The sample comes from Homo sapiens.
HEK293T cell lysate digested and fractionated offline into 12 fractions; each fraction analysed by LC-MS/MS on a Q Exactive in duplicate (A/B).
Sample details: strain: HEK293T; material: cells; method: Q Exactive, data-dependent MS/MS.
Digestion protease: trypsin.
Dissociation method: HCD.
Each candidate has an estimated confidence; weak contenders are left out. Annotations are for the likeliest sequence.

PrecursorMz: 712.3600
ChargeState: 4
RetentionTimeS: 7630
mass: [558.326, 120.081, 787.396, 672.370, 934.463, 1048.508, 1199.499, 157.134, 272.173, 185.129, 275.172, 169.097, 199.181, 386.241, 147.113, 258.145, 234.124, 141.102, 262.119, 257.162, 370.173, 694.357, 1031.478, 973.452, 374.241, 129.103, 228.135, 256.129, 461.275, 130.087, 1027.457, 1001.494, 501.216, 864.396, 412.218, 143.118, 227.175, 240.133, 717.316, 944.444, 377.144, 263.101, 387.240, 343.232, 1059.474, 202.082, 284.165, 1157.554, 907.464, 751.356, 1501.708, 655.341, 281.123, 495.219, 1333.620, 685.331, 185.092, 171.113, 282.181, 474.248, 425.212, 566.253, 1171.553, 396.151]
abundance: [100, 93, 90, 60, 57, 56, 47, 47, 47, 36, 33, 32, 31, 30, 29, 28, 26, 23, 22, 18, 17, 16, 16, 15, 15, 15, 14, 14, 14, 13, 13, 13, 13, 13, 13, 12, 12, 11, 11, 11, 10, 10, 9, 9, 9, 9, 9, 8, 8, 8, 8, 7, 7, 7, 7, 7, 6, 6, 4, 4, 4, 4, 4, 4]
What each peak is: [(120.081, "imm F"), (129.103, "y1-H2O"), (130.087, "y1-NH3"), (141.102, "internal AP-CO"), (143.118, "internal GI-CO"), (147.113, "y1"), (157.134, "a2"), (169.097, "internal AP"), (171.113, "internal GI"), (185.092, "internal PS"), (185.129, "b2"), (202.082, "internal SN"), (228.135, "internal IN"), (234.124, "internal NF-CO"), (240.133, "internal APA"), (256.129, "internal PAS"), (257.162, "y2-H2O"), (258.145, "y2-NH3"), (262.119, "internal NF"), (263.101, "internal FD"), (275.172, "y2"), (282.181, "b3"), (370.173, "internal PASN"), (374.241, "y3"), (377.144, "internal NFD"), (412.218, "internal PSVQ"), (461.275, "y4"), (501.216, "internal PASNM"), (558.326, "y5"), (655.341, "y6-NH3"), (672.370, "y6"), (685.331, "b7"), (787.396, "y7"), (934.463, "y8"), (1031.478, "y9-NH3"), (1048.508, "y9")]
Candidate peptides: {"LAPASNMTSQRPVSSTGINFDNPSVQK": "secure, 99%"}
Modified residues: none
Formula: C120H196N36O42S
Calculated monoisotopic mass: 2845.4029 Da
Protein match: Nuclear receptor coactivator 5 (NCOA5, Q9HCD5)
Location: 516-542
Taxon: Homo sapiens
Residues the ladder does not order: L1-A2, A4-M7, T8-I18